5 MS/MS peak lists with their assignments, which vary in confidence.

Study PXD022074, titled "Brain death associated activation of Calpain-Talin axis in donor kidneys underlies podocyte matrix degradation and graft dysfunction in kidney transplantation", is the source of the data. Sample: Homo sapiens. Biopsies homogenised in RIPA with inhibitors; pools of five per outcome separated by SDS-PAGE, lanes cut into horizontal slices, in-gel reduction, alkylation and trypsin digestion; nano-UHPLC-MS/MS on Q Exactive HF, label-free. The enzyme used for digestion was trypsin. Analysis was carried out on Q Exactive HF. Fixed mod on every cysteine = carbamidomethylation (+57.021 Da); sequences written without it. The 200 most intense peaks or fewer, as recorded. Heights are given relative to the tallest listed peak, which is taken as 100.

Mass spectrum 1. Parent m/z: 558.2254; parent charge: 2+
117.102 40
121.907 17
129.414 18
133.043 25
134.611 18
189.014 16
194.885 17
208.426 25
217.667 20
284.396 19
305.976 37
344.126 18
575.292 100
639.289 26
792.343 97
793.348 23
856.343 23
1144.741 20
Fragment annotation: {"639.289": "y5", "856.343": "y7 +GC", "575.292": "y5-CH4SO", "792.343": "y7-CH4SO", "133.043": "Imm-C(cam)", "793.348": "y7-CH4SO isotope"}
Candidate: VCGCPYGM[Oxidation]R
Confidence: high
Precursor error: +0.4 ppm | Protein match: Low-density lipoprotein receptor-related protein 2 (LRP2, P98164)

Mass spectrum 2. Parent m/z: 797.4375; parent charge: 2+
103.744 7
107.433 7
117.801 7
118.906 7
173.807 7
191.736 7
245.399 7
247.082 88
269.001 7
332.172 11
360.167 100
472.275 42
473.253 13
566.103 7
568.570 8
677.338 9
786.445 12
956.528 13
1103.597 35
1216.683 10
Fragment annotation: {"1103.597": "y9", "1216.683": "y10 +L", "360.167": "b3-H2O", "473.253": "b4-H2O"}
Candidate: VMFLLVDKETDKR
Confidence: low

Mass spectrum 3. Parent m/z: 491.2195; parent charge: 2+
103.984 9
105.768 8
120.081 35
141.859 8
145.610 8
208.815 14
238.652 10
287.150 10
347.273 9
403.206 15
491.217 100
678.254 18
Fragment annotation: {"403.206": "y3 +NNR", "678.254": "y5 +CD", "287.150": "b2-NH3", "491.217": "p++", "120.081": "Imm-F"}
Candidate: FRCDNNR
Confidence: high
Precursor error: -0.2 ppm | Protein match: Low-density lipoprotein receptor-related protein 2 (LRP2, P98164)

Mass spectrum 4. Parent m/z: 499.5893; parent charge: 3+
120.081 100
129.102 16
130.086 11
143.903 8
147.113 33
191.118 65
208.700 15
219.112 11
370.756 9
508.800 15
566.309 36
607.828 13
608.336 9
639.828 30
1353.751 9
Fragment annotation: {"147.113": "y1 +K", "508.800": "y9++", "566.309": "y10++ +D", "639.828": "y11++ +M[Oxidation]", "219.112": "b2 +AF", "129.102": "y1-H2O", "130.086": "y1-NH3", "607.828": "y11-CH4SO++", "191.118": "a2", "120.081": "Imm-F"}
Candidate: AFM[Oxidation]DGSNRKDLVK
Confidence: high
Precursor error: +0.5 ppm | Protein match: Low-density lipoprotein receptor-related protein 2 (LRP2, P98164)

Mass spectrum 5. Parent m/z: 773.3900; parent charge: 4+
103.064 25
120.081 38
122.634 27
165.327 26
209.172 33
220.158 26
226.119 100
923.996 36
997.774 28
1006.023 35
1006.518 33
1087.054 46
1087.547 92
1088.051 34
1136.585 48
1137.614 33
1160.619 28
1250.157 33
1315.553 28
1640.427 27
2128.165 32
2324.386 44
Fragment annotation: no assignments
Candidate: none found